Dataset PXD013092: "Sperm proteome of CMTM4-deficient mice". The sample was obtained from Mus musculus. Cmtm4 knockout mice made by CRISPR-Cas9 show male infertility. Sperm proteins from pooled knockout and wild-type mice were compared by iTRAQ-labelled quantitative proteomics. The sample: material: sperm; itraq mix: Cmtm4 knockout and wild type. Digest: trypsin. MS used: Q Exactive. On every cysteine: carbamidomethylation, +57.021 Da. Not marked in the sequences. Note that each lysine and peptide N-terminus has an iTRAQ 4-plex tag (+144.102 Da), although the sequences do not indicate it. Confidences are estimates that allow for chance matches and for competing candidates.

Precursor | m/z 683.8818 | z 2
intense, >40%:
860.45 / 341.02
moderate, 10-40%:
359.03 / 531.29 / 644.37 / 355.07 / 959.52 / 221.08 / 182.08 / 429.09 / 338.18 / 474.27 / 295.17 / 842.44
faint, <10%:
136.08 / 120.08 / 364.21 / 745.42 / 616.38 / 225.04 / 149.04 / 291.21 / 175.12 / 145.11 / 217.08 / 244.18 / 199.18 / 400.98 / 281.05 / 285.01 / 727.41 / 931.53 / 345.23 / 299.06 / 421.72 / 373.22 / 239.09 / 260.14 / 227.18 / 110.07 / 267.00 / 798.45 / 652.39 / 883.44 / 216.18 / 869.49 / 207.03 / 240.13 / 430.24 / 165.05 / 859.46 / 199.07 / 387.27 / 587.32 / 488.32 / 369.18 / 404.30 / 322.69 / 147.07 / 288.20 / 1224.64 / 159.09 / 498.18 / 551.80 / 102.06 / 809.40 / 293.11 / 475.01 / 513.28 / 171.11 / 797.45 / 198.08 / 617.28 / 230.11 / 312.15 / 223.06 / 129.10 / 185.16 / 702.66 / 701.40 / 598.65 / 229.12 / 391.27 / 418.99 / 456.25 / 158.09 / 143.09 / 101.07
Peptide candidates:
#1 VTEGLTDVILY, probability 0.99
Modifications: only the fixed ones | Share of listed intensity explained: 49% | Bonds covered: 10 of 10 | Precursor neutral mass: 1365.749 Da | Cleavage: one end was not made by the enzyme
Assigned peaks: 102.06 imm E; 136.08 imm Y; 145.11 tag ion; 171.11 internal-GL; 182.08 y1; 199.07 internal-TD-H2O; 199.18 internal-IL-CO; 216.18 a1; 217.08 internal-TD; 227.18 internal-IL; 244.18 b1; 295.17 y2; 345.23 b2; 456.25 b3-H2O; 474.27 b3; 513.28 b4-H2O; 531.29 b4; 616.38 a5; 644.37 b5; 727.41 b6-H2O; 745.42 b6; 842.44 b7-H2O; 860.45 b7; 931.53 a8; 959.52 b8